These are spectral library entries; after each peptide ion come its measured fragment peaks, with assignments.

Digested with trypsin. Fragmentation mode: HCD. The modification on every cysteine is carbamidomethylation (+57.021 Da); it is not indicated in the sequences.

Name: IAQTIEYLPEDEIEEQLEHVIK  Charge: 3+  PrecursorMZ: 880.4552
854.43 100 y14++, 1707.85 74 y14+, 1708.83 64, 243.14 40, 1124.60 33 y9+, 1709.86 30, 396.22 29 b4-H2O+, 471.17 25 PEDE internal
313.19 25 b3+, 406.20 24 IEY internal, 293.11 24, 199.18 23, 212.10 22, 342.13 21 PED internal, 187.14 20, 1207.61 20
496.32 20 y4+, 584.26 19 PEDEI internal, 185.13 19 b2+, 910.97 19 y15++, 344.18 18 TIE internal, 260.20 17 y2+, 995.55 16 y8+, 1320.68 16
455.22 15 LPED internal, 215.14 15, 230.11 15, 507.25 15, 675.29 14, 233.17 14, 283.14 14 AQT-H2O internal, 1238.67 14
713.31 13, 738.45 13 y6+, 324.23 13, 1561.74 13, 265.12 12, 227.18 12, 1482.79 12, 184.11 12
326.17 12 TIE-H2O internal, 1449.68 12, 702.81 12, 183.15 12, 301.15 12 AQT internal, 1183.57 11, 1422.12 11, 200.10 11
319.14 11, 1403.59 11, 245.08 11, 1084.49 10, 1434.69 10, 1237.69 10 y10+, 781.88 10, 414.23 10 b4+
724.82 10, 211.14 10, 1078.56 10, 979.49 10, 229.48 10, 1094.52 9, 842.36 9, 509.31 9 b5-H2O+
625.36 9 y5+, 1710.84 9, 1106.61 9, 183.70 8, 824.34 8, 391.17 8, 199.11 8, 202.16 7
Confidence in the match: 0.99

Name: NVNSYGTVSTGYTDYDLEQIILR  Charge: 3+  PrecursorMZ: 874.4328
214.12 100 b2+, 186.12 97 a2+, 1219.66 90, 1090.63 66, 288.20 63 y2+, 999.59 60 y8+, 1348.70 57, 771.48 55 y6+
890.54 55, 961.58 52, 1162.64 46 y9+, 884.56 43 y7+, 1277.67 43 y10+, 1089.61 40, 1218.67 39, 642.43 37 y5+
889.54 37, 960.57 36, 401.29 35 y3+, 448.28 32, 819.50 31, 347.23 28, 818.51 27, 1378.73 26 y11+
514.38 25 y4+, 1347.70 25, 732.48 22, 1379.71 21, 731.47 21, 1350.68 20, 1535.75 20, 1598.80 20 y13+
312.16 19, 401.20 19, 197.09 18 b2-NH3+, 1131.46 18, 253.09 17, 604.27 17, 400.20 17, 842.34 17
759.38 16, 265.12 16 YT internal, 749.33 16, 202.08 15 NS internal, 530.24 15, 1003.43 15, 771.31 15, 777.41 14
595.77 14, 394.24 13
Confidence in the match: 0.99

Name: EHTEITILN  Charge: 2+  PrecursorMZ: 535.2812
133.06 100 y1+, 638.42 73, 525.81 57, 120.08 52, 637.42 51, 319.71 48, 500.35 44, 693.32 42 b6-H2O+
175.12 38, 244.13 35, 319.21 33, 300.12 33, 136.08 31, 129.10 29, 806.41 28 b7-H2O+, 751.50 27
257.14 27, 147.11 25, 387.27 25, 786.44 24, 246.15 24 y2+, 711.33 23 b6+, 286.14 20, 285.14 19
130.09 19, 267.11 19 b2+, 459.14 18, 229.12 18 y2-NH3+, 675.31 18, 470.30 18, 610.29 16 b5+, 234.15 16
852.55 16, 376.26 15, 199.07 14, 171.08 13, 824.42 13 b7+, 497.20 13 b4+, 189.09 13, 671.29 13
215.14 12, 426.78 12, 572.23 12, 199.18 12, 288.20 11, 956.42 11, 282.11 11, 251.15 11
181.06 11, 784.38 10, 516.81 10, 223.16 10, 201.12 10, 592.28 9 b5-H2O+, 318.13 9, 866.47 9
187.14 9, 479.19 8 b4-H2O+, 551.27 8, 249.10 8, 173.13 7, 217.08 7, 228.13 7 y2-H2O+, 327.13 7
550.26 6, 264.10 6, 664.35 6, 368.16 6 b3+, 448.28 6, 143.12 6, 385.21 6, 156.08 6
788.39 6, 611.28 6, 389.70 6, 417.78 6, 621.40 5, 276.15 5, 871.56 5, 246.18 5
518.24 5, 161.09 5, 426.28 5, 116.07 5, 210.03 4, 200.14 4
Confidence in the match: 0.99